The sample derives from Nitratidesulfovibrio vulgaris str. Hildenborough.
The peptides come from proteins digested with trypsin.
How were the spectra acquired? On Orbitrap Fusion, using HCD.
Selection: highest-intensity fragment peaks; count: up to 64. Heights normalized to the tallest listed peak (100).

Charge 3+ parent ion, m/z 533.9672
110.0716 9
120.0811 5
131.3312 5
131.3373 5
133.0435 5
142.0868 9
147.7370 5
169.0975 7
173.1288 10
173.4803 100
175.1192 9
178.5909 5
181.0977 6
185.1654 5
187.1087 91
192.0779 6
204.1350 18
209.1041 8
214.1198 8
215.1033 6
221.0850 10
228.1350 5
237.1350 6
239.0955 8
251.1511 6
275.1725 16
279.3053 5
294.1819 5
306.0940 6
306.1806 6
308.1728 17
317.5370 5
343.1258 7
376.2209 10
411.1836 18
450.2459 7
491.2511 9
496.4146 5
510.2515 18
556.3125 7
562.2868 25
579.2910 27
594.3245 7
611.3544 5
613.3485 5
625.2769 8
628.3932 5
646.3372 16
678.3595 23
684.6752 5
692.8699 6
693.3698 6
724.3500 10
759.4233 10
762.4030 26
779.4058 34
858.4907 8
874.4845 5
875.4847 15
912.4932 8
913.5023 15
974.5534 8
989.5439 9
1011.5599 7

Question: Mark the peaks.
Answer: 175.1192 -> y1 | 450.2459 -> y3 | 579.2910 -> y4 | 678.3595 -> y5 | 779.4058 -> y6 | 989.5439 -> y8 | 228.1350 -> b2 | 611.3544 -> b6 | 874.4845 -> y7-H2O | 594.3245 -> b6-NH3 | 120.0811 -> F immonium

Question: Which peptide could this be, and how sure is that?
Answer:
1. LNVNVAPLTVEQFR (confidence 99%)